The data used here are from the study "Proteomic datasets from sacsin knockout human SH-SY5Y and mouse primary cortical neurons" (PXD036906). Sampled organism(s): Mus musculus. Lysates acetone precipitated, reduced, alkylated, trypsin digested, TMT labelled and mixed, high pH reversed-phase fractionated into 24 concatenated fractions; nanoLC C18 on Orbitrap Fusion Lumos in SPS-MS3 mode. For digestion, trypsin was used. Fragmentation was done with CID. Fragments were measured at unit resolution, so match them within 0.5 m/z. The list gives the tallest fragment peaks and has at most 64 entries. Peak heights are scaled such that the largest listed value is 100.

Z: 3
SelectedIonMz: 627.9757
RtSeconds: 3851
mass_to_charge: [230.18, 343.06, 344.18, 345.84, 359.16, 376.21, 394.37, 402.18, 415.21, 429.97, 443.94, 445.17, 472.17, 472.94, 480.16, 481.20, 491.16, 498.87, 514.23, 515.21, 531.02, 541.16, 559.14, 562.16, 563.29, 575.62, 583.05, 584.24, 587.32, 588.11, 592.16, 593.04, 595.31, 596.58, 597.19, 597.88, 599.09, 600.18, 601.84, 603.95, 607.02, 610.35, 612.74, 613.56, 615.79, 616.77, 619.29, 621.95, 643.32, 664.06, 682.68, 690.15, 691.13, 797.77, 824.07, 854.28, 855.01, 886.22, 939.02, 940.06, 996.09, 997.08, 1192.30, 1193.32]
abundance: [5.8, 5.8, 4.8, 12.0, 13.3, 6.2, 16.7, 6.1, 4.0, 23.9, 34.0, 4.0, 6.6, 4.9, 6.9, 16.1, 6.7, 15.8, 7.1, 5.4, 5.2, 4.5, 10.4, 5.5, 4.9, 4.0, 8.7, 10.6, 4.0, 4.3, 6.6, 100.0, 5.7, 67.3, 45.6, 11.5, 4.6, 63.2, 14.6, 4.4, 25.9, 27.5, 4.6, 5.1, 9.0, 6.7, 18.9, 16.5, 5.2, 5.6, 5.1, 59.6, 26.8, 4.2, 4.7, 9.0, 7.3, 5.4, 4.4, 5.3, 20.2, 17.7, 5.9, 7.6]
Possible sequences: {"(tmt)-FNAQPVGDC(cam)DFNIR": "very high"}
Mods: a TMT 6/10/11-plex tag on the N-terminus and carbamidomethylation on C9; Chemical formula: C79[13C]4H125N22[15N]O25S; Matched intensity: 30%; Backbone bonds with an ion: 6 of 13; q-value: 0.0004
Fragment assignments: 345.84 is b4²⁺; 394.37 is b5²⁺; 402.18 is y3; 443.94 is b6²⁺; 491.16 is b2; 498.87 is y8²⁺; 596.58 is y10²⁺; 621.95 is prec-H2O³⁺; 690.15 is b4; 691.13 is b4 13C; 854.28 is b13²⁺